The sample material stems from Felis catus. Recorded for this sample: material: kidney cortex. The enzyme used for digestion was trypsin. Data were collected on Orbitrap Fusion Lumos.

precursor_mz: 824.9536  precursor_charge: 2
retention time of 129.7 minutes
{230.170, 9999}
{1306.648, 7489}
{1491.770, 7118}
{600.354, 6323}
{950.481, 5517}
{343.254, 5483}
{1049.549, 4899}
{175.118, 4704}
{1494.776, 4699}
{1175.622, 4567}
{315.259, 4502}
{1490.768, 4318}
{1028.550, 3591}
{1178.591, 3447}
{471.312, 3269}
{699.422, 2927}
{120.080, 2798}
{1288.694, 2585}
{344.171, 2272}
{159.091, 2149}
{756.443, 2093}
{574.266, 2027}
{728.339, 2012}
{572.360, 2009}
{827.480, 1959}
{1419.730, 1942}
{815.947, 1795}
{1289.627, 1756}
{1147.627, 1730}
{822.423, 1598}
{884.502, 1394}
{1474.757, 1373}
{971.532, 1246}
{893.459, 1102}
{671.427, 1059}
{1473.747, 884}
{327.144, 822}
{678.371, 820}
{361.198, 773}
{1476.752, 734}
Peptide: [+229.1629]-IQEVGAGSGFLWR
Match probability: 0.99
Theoretical neutral mass: 1647.8936 Da; Precursor error: -0.6 ppm; Backbone bonds with an ion: 12 of 12; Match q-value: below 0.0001; Protein match: Long-chain-fatty-acid--CoA ligase ACSBG1 (ACSBG1, A0ABI7Z3X1); Location: 454-466; Protein's organism: Felis catus
Annotation:
{230.170, 9999} tag ion
{1306.648, 7489} y12
{1491.770, 7118} n/a
{600.354, 6323} b3
{950.481, 5517} y9
{343.254, 5483} b1
{1049.549, 4899} y10
{175.118, 4704} y1
{1494.776, 4699} n/a
{1175.622, 4567} b10
{315.259, 4502} a1
{1490.768, 4318} n/a
{1028.550, 3591} b9
{1178.591, 3447} y11
{471.312, 3269} b2
{699.422, 2927} b4
{120.080, 2798} imm F
{1288.694, 2585} b11
{344.171, 2272} y2-17
{159.091, 2149} imm W
{756.443, 2093} b5
{574.266, 2027} n/a
{728.339, 2012} n/a
{572.360, 2009} a3
{827.480, 1959} b6
{1419.730, 1942} n/a
{815.947, 1795} precursor-18^2
{1289.627, 1756} y12-17
{1147.627, 1730} a10
{822.423, 1598} y7
{884.502, 1394} b7
{1474.757, 1373} n/a
{971.532, 1246} b8
{893.459, 1102} y8
{671.427, 1059} a4
{1473.747, 884} n/a
{327.144, 822} n/a
{678.371, 820} y5
{361.198, 773} y2
{1476.752, 734} n/a